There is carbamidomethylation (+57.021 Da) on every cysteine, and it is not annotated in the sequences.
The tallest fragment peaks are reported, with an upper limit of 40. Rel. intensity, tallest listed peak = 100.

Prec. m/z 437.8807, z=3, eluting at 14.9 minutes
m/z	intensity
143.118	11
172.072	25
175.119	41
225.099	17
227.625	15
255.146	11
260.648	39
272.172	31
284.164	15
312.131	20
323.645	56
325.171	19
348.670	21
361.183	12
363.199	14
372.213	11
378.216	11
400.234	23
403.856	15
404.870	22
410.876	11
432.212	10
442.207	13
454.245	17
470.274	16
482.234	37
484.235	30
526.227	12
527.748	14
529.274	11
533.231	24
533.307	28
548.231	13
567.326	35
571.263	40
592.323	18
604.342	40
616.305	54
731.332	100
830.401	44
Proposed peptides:
  [Acetyl]-KSSHVDSEQPR [0.99]
Mods: acetylation on the N-terminus
Theoretical neutral mass: 1310.6215 Da
Mass error: -0.9 ppm
Explained intensity: 52%
Measured neutral mass: 1310.620 Da
Residues the ladder does not order: none
Ion assignments: y1 = 175.119, y2 = 272.172, y3 = 400.234, y4 = 529.274, y5 = 616.305, y6 = 731.332, y7 = 830.401, y8(2+) = 484.235, y9(2+) = 527.748, y10(2+) = 571.263, b4 = 482.234, b6(2+) = 348.670, y2-NH3 = 255.146, a1 = 143.118, a4 = 454.245, int. SH = 225.099, int. SSH = 312.131

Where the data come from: The sample is from Homo sapiens. Conditions of this sample: run type: fraction series; strain: Jurkat; material: cell lysate; extract: ubiquitinated peptides (COFRADIC enrichment); method: Q Exactive. Peptides were generated by digestion with trypsin. Ions fragmented via HCD.